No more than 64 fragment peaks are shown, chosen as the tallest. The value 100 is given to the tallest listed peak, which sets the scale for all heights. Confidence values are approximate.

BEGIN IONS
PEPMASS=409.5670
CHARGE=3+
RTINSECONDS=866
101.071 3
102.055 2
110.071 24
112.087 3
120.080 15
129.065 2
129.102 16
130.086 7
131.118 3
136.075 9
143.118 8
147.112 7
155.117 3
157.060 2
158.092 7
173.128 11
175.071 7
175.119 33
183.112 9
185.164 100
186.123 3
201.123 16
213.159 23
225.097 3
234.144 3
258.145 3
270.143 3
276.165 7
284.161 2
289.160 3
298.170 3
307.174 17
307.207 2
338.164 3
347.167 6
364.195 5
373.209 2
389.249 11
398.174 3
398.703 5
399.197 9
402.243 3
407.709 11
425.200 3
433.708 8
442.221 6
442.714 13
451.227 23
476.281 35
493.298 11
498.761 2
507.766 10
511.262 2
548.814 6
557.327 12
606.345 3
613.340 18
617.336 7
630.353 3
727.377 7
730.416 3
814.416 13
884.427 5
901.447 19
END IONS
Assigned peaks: 175.119 (y1 +R), 276.165 (y2 +T), 389.249 (y3 +L), 476.281 (y4 +S), 613.340 (y5 +H), 307.174 (y5^2+), 727.377 (y6 +N), 364.195 (y6^2+), 814.416 (y7 +S), 407.709 (y7^2+), 901.447 (y8 +S), 451.227 (y8^2+), 507.766 (y9^2+ +L), 213.159 (b2 +LV), 158.092 (y1-17), 186.123 (y3-18^2+), 298.170 (y5-18^2+), 398.703 (y7-18^2+), 399.197 (y7-17^2+), 884.427 (y8-17), 442.221 (y8-18^2+), 442.714 (y8-17^2+), 498.761 (y9-18^2+), 185.164 (a2), 157.060 (SS-18 internal), 173.128 (LS-28 internal), 175.071 (SS internal), 183.112 (LS-18 internal), 201.123 (LS internal), 225.097 (HS internal), 110.071 (H immonium), 112.087 (R-17 immonium)
Likeliest peptide: LVLSSNHSLTR
Estimated confidence: 99%
Modifications: none; Molecular formula: C52H91N17O17; Monoisotopic mass: 1225.6779 Da; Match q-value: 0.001; Protein: NACHT, LRR and PYD domains-containing protein 3 (Nlrp3, Q8R4B8); Organism: Mus musculus; Precursor neutral mass: 1225.679 Da; Specificity: one end was not made by the enzyme; Order taken from the database: L1-V2

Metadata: Species sampled: Mus musculus. Proteins were digested with trypsin. Spectra from Q Exactive HF, fragmentation method HCD.